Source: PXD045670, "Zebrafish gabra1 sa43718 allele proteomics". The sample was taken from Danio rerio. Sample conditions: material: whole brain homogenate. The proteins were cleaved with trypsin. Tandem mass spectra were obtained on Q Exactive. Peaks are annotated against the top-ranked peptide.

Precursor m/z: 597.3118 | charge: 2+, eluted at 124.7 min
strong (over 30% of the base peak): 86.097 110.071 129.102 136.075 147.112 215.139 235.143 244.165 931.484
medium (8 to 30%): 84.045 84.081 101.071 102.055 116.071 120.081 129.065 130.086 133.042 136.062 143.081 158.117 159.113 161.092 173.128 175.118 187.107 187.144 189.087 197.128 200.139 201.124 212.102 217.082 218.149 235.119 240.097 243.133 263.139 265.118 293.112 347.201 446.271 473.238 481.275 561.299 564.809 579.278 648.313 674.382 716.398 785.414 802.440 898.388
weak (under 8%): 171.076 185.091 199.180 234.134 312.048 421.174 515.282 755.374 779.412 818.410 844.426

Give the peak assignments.
m/z 175.118: y1
m/z 347.201: y3
m/z 446.271: y4
m/z 561.299: y5
m/z 674.382: y6
m/z 802.440: y7
m/z 931.484: y8
m/z 263.139: b2
m/z 785.414: y7-17
m/z 235.143: a2
m/z 421.174: int. YEQ
m/z 84.045: immonium E-18
m/z 86.097: immonium L/I
m/z 101.071: immonium Q
m/z 102.055: immonium E
m/z 136.075: immonium Y

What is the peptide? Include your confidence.
VYEQLDVTAR (0.99)

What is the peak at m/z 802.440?
The ion observed at m/z 802.440 is y7. It represents the last 7 residues (QLDVTAR), charge 1+.